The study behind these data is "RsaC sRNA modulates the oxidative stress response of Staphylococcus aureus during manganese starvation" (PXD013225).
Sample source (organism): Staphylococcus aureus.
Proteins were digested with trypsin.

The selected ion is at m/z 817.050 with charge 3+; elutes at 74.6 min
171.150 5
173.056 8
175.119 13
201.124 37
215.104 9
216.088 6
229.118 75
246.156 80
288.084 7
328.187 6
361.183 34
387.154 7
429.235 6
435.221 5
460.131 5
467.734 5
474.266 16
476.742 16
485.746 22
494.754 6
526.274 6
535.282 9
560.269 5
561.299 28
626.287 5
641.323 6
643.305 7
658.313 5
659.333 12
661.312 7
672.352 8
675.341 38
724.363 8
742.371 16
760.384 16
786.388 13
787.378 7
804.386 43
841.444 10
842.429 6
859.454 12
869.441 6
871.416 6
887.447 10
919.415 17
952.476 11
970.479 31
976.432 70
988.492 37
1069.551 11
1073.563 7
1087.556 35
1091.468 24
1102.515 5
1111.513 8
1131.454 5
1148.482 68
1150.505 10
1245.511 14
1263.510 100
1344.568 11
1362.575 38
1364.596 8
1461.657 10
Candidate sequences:
1. VEVTKDNTTVVDGDGDENSIDAR | 0.99
Mods: none
Calculated mass: 2448.1252 Da
Share of listed intensity explained: 82%
Residues whose order the peaks leave open: V1-E2, K5-D6, N7-T8
Peak assignments:
173.06: internal DG
175.12: y1
201.12: a2
215.10: internal VD
229.12: b2
246.16: y2
288.08: internal DGD
328.19: b3
361.18: y3
387.15: internal VDGD
429.24: b4
435.22: b8-H2O^2
474.27: y4
485.75: b9-H2O^2
494.75: b9^2
535.28: b10-H2O^2
561.30: y5
658.31: y6-NH3
672.35: b6
675.34: y6
804.39: y7
859.45: a8
869.44: b8-H2O
887.45: b8
919.42: y8
970.48: b9-H2O
976.43: y9
988.49: b9
1069.55: b10-H2O
1087.56: b10
1091.47: y10
1131.45: y11-NH3
1148.48: y11
1245.51: y12-H2O
1263.51: y12
1344.57: y13-H2O
1362.58: y13
1461.66: y14